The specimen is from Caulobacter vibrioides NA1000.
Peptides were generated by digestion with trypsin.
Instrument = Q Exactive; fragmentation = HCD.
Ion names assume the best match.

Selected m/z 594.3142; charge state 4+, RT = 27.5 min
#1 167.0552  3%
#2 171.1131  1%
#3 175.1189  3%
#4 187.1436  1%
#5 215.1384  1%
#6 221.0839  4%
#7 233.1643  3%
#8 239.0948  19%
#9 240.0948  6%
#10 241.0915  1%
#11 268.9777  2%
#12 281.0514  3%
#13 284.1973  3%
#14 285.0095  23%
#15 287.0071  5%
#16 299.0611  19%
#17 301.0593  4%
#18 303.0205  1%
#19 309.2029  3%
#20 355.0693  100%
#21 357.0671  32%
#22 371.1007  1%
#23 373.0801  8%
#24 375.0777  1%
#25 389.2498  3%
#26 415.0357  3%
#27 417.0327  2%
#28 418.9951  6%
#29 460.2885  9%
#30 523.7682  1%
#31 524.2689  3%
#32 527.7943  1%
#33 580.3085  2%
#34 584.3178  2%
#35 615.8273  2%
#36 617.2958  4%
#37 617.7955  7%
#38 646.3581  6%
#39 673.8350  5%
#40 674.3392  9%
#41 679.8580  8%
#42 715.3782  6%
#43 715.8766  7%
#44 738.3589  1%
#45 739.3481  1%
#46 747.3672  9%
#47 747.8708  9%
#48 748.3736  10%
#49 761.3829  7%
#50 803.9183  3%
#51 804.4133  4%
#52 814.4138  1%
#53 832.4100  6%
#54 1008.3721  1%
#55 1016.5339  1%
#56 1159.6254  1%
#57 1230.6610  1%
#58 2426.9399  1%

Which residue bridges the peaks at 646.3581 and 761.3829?
They sit 115.0248 apart, and that matches aspartate (D) (residue mass 115.0269).

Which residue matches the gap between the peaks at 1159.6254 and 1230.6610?
The peaks are 71.0356 apart, matching alanine (A) with residue mass 71.0371.

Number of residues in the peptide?
Peptide length = 22 residues.

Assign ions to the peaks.
y1 at 175.1189, y3 at 389.2498, y4 at 460.2885, y6 at 646.3581, y7 at 761.3829, y8 at 832.4100, y10 at 1016.5339, b2 at 215.1384, b9 2+ at 523.7682, b10 at 1159.6254, b10 2+ at 580.3085, b11 at 1230.6610, b11 2+ at 615.8273, b12 2+ at 679.8580, b13 2+ at 715.3782, y8-H2O at 814.4138, a2 at 187.1436, b13 2+ M+1 at 715.8766

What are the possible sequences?
1) ITTLVHEHDLAQALADGEALTR, very strong, 99%